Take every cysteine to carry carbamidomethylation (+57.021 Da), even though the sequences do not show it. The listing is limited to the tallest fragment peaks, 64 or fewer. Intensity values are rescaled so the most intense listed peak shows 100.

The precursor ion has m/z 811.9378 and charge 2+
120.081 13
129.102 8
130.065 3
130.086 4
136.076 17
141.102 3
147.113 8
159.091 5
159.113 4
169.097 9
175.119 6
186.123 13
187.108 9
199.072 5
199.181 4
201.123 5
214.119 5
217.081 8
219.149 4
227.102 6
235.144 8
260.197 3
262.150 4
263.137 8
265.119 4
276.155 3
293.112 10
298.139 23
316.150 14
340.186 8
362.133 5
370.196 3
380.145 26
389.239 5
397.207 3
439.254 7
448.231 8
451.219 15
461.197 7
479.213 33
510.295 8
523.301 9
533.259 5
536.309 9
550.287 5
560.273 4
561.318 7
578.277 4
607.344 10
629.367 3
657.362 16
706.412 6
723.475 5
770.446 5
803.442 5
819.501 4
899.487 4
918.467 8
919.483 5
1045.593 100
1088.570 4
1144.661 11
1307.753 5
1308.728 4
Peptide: VSEYVPEIVAFIEK
Probability correct: 99%
PTMs: none; Calculated mass: 1621.8603 Da; Error: +0.4 ppm; Intensity explained: 76%
Annotated peaks: y9 at 1045.593, b4 at 479.213, internal SEY at 380.145, b3-18 at 298.139, imm(Y) at 136.076, internal PEIVAF at 657.362, a4 at 451.219, b3 at 316.150, imm(F) at 120.081, y10 at 1144.661, y5 at 607.344, internal EY at 293.112, b2-18 at 169.097, y9(2+) at 523.301, y4 at 536.309, b2 at 187.108, internal PEI at 340.186, y1-18 at 129.102, internal SE at 217.081, y1 at 147.113, internal PEIVA at 510.295, internal YV-28 at 235.144, internal YV at 263.137, internal VPEI at 439.254, internal PE at 227.102, y6 at 706.412, a5 at 550.287, internal SE-18 at 199.072, y3 at 389.239, internal SEY-18 at 362.133, y7 at 819.501, b5 at 578.277, internal EY-28 at 265.119, b5-18 at 560.273, a2 at 159.113, y1-17 at 130.086, y2 at 276.155

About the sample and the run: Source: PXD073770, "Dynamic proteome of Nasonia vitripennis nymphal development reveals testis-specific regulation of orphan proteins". Sample organism: Nasonia vitripennis. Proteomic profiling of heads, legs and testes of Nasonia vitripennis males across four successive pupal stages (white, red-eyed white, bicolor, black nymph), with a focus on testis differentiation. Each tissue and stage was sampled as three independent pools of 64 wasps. Cleavage enzyme: trypsin. The peptides were measured on Q Exactive HF.